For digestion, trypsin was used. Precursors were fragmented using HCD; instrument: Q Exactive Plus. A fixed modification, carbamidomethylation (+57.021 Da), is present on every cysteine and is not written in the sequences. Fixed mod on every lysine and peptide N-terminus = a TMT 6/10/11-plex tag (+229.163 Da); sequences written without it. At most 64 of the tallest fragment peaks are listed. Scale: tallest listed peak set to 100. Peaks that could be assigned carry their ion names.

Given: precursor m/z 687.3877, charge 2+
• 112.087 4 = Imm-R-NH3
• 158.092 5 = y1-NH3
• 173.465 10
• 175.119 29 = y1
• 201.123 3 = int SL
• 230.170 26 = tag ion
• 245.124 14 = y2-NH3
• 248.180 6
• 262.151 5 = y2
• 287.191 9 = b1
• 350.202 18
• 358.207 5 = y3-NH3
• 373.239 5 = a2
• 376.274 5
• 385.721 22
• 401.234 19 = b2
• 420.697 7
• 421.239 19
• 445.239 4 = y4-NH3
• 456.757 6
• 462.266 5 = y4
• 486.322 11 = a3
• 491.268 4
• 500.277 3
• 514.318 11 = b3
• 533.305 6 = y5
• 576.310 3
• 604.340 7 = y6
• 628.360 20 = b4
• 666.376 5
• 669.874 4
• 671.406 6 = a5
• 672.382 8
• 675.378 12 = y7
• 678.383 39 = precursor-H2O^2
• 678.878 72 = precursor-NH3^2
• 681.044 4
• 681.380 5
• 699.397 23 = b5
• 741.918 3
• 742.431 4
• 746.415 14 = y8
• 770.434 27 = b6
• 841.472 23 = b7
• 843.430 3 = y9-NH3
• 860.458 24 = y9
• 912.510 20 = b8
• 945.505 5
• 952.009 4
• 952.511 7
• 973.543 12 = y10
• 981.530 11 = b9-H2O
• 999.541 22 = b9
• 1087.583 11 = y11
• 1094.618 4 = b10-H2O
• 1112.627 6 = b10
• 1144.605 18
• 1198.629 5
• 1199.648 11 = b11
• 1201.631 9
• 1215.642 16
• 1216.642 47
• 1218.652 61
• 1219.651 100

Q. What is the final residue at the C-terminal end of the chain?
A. Arginine (R).

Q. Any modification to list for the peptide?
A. Nope.

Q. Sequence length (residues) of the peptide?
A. It contains 12 residues.

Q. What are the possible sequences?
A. GNLNAAAASLSR
Confidence: very high

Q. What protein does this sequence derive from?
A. Putative transporter protein (CTHT_0019260, G0S312, Chaetomium thermophilum), residues 359 to 370.

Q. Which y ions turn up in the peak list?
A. y1, y2, y4, y5, y6, y7, y8, y9, y10 and y11.

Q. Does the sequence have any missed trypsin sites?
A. No missed cleavages.

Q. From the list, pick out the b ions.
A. b1, b2, b3, b4, b5, b6, b7, b8, b9, b10 and b11.